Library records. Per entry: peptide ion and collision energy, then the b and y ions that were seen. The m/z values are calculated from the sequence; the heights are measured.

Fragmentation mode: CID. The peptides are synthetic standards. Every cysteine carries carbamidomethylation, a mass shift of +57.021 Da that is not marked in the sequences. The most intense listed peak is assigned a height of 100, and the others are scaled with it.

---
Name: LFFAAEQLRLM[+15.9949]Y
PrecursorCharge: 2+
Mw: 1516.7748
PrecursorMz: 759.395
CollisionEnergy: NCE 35
mz_values: [668.858, 598.302, 1076.589, 920.488, 1189.673, 711.386, 968.487, 595.340, 442.201, 1039.524, 839.444, 629.318, 807.404, 538.798, 329.117, 1110.561, 679.345, 1257.630, 550.302, 261.160, 408.228, 479.265, 702.853, 1336.708, 555.784, 520.266, 420.226, 1404.698]
intensity_values: [100, 55, 52, 32, 28, 25, 22, 19, 18, 18, 17, 16, 13, 12, 10, 10, 8, 8, 7, 7, 5, 4, 1, 1, 1, 1, 1, 1]
assignment: ["b11²⁺", "y4", "b9", "b8", "b10", "y5", "y7", "b10²⁺", "y3", "y8", "y6", "y10²⁺", "b7", "b9²⁺", "y2", "y9", "b6", "y10", "b5", "b2", "b3", "b4", "y11²⁺", "b11", "y9²⁺", "y8²⁺", "y6²⁺", "y11"]

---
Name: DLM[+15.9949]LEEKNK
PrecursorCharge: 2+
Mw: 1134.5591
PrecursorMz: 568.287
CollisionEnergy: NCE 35
mz_values: [510.773, 760.420, 454.231, 647.336, 376.154, 518.293, 389.251, 907.455, 261.156, 747.323, 618.280, 989.461, 489.238, 229.118, 875.418, 380.714, 438.213]
intensity_values: [100, 71, 70, 44, 42, 36, 30, 27, 26, 20, 16, 16, 13, 10, 4, 2, 1]
assignment: ["y8²⁺", "y6", "y7²⁺", "y5", "b3", "y4", "y3", "y7", "y2", "b6", "b5", "b8", "b4", "b2", "b7", "y6²⁺", "b7²⁺"]

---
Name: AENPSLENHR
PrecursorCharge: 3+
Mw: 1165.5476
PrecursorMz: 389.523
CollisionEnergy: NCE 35
mz_values: [483.741, 426.720, 201.087, 548.263, 378.193, 315.130, 555.263, 668.347, 334.677, 213.614, 312.178, 175.119, 278.135, 496.725, 412.183, 755.379, 499.215, 741.341, 612.299, 852.432]
intensity_values: [100, 36, 20, 7, 5, 4, 2, 1, 1, 1, 1, 1, 1, 1, 1, 1, 1, 1, 1, 1]
assignment: ["y8²⁺", "y7²⁺", "b2", "y9²⁺", "y6²⁺", "b3", "y4", "y5", "y5²⁺", "y3²⁺", "y2", "y1", "y4²⁺", "b9²⁺", "b4", "y6", "b5", "b7", "b6", "y7"]

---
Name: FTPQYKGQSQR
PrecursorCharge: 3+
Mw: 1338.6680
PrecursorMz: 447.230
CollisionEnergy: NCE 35
mz_values: [546.283, 433.728, 596.807, 575.290, 390.210, 352.196, 383.200, 866.448, 518.268, 474.235, 288.148, 637.298, 703.385, 475.740, 765.393, 519.256, 303.178, 994.506, 346.176, 822.414, 175.119, 950.473]
intensity_values: [100, 7, 4, 4, 2, 1, 1, 1, 1, 1, 1, 1, 1, 1, 1, 1, 1, 1, 1, 1, 1, 1]
assignment: ["y9²⁺", "y7²⁺", "y10²⁺", "y5", "y3", "y6²⁺", "b6²⁺", "y7", "y4", "b4", "y5²⁺", "b5", "y6", "b8²⁺", "b6", "b9²⁺", "y2", "y8", "b3", "b7", "y1", "b8"]

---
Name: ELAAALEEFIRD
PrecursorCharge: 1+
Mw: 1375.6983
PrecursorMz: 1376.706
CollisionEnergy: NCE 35
mz_values: [1243.668, 1247.663, 679.341, 550.298, 974.483, 1134.579, 992.505, 1063.542, 921.468, 827.415, 698.372, 808.384, 569.329, 456.245, 1087.567, 403.230, 385.208]
intensity_values: [100, 49, 27, 15, 10, 9, 8, 8, 6, 5, 4, 3, 2, 2, 2, 1, 1]
assignment: ["b11", "y11", "y5", "y4", "b9", "y10", "y8", "y9", "y7", "b8", "b7", "y6", "b6", "b5", "b10", "y3", "b4"]

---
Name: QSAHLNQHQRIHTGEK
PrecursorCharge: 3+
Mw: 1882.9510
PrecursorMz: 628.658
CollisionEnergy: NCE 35
mz_values: [617.326, 674.347, 834.938, 799.419, 730.889, 553.297, 434.225, 484.767, 878.453, 571.283, 333.177, 600.803, 657.345, 537.278, 684.367, 420.738, 779.379, 216.098, 269.143, 522.752, 287.135, 840.469, 651.321, 276.155, 968.527, 458.723, 916.438, 390.193, 1044.497, 1313.682]
intensity_values: [100, 21, 15, 12, 12, 5, 5, 4, 3, 3, 2, 2, 1, 1, 1, 1, 1, 1, 1, 1, 1, 1, 1, 1, 1, 1, 1, 1, 1, 1]
assignment: ["y10²⁺", "y11²⁺", "y14²⁺", "y13²⁺", "y12²⁺", "y9²⁺", "y4", "y8²⁺", "y15²⁺", "y5", "y3", "b10²⁺", "b11²⁺", "b5", "y6", "y7²⁺", "b7", "b2", "b5²⁺", "b9²⁺", "b3", "y7", "b6", "y2", "y8", "b8²⁺", "b8", "b7²⁺", "b9", "b11"]